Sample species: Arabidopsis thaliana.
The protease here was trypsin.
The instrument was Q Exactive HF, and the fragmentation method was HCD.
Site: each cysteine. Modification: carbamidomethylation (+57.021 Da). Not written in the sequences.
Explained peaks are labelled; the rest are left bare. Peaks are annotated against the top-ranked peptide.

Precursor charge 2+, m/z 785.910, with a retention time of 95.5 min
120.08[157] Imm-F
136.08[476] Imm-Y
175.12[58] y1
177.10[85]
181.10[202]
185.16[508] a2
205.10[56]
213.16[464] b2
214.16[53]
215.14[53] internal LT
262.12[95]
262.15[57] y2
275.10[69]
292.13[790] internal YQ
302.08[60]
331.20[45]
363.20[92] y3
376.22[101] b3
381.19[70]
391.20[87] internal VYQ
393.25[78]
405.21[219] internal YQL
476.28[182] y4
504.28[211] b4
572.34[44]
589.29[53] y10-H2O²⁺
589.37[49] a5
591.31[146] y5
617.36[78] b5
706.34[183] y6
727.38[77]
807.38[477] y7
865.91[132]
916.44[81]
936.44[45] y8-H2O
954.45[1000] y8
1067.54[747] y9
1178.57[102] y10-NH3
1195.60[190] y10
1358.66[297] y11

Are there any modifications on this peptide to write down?
No, nothing to report.

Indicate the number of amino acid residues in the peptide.
13 residues in total.

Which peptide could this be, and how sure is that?
LVYQLFTDDLTSR [firm]